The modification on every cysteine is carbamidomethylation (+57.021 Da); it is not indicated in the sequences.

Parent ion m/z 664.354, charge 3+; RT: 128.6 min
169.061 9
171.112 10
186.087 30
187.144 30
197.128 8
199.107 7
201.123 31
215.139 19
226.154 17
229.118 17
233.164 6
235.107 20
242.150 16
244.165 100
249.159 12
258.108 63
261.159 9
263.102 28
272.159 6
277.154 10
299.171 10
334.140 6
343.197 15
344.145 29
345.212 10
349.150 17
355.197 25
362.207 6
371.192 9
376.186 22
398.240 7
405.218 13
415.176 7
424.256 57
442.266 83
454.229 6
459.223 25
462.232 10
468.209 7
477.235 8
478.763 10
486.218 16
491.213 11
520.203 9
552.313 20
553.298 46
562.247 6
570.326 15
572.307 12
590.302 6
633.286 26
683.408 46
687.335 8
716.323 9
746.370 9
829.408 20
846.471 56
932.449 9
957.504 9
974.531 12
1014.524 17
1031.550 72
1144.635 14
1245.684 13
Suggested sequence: AADIDFLTIGQYLQPTPK
P(correct): 0.99
Mods: none
Molecular formula: C92H143N21O28
Theoretical neutral mass: 1990.0411 Da
Cleavages seen: 14 of 17
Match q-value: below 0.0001
Source protein: Lipoyl synthase (lipA, Q5LRM3)
Protein's organism: Ruegeria pomeroyi
Measured neutral mass: 1990.040 Da
Order taken from the database: A1-D3, P17-K18
Interpreted peaks:
169.061 9 ?
171.112 10 int IG
186.087 30 int GQ
187.144 30 int LT-CO
197.128 8 int LT-H2O
199.107 7 int PT
201.123 31 int DI-CO
215.139 19 int LT
226.154 17 y(2)-H2O
229.118 17 int DI
233.164 6 int FL-CO
235.107 20 int DF-CO
242.150 16 int LQ
244.165 100 y(2)
249.159 12 ?
258.108 63 b(3)
261.159 9 int FL
263.102 28 int DF
272.159 6 int TIG
277.154 10 y(5)-NH3^2
299.171 10 int IGQ
334.140 6 ?
343.197 15 a(4)
344.145 29 int DID
345.212 10 y(3)
349.150 17 int GQY
355.197 25 ?
362.207 6 int FLT
371.192 9 b(4)
376.186 22 int IDF
398.240 7 ?
405.218 13 ?
415.176 7 ?
424.256 57 y(4)-H2O
442.266 83 y(4)
454.229 6 ?
459.223 25 ?
462.232 10 int IGQY
468.209 7 b(5)-H2O
477.235 8 int DFLT
478.763 10 y(8)-H2O^2
486.218 16 b(5)
491.213 11 int DIDF
520.203 9 ?
552.313 20 y(5)-H2O
553.298 46 y(5)-NH3
562.247 6 ?
570.326 15 y(5)
572.307 12 ?
590.302 6 ?
633.286 26 b(6)
683.408 46 y(6)
687.335 8 ?
716.323 9 ?
746.370 9 b(7)
829.408 20 b(8)-H2O
846.471 56 y(7)
932.449 9 ?
957.504 9 y(8)-NH3
974.531 12 y(8)
1014.524 17 y(9)-NH3
1031.550 72 y(9)
1144.635 14 y(10)
1245.684 13 y(11)

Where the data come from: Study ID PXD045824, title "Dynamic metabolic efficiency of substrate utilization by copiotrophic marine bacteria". Species listed for the study: Alteromonas macleodii and Ruegeria pomeroyi DSS-3. Experimental condition: strain: DSS-3; material: cells; medium: acetate. Digest: trypsin. Instrument | Orbitrap Fusion.